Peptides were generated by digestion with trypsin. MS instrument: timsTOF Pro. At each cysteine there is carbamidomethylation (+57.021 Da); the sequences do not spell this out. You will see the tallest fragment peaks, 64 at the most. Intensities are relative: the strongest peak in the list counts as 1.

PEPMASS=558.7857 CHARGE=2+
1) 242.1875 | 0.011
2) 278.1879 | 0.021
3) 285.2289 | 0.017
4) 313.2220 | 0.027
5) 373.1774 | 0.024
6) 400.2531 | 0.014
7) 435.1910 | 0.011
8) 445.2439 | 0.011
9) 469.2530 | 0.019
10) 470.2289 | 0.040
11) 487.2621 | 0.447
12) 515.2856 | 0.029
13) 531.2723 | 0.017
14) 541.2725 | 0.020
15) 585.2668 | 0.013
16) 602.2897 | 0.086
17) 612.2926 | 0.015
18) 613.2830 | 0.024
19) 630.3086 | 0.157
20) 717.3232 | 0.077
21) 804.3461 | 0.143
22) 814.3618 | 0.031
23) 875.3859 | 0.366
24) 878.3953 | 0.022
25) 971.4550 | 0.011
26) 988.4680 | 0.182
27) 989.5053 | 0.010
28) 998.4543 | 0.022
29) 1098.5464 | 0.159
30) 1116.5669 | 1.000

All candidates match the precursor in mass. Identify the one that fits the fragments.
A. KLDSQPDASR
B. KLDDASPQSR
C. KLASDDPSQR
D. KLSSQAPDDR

Best fit: C
Matched b and y ion counts: 3 for A, 5 for B, 11 for C and 3 for D.

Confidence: secure
Marked peaks:
ion	m/z
b2	242.1875
a3	285.2289
b3	313.2220
y3-NH3	373.1774
b4	400.2531
y4-H2O	469.2530
y4-NH3	470.2289
y4	487.2621
b5	515.2856
y5-NH3	585.2668
y5	602.2897
b6-H2O	612.2926
b6-NH3	613.2830
b6	630.3086
y6	717.3232
y7	804.3461
y8	875.3859
y9-NH3	971.4550
y9	988.4680
precursor	1116.5669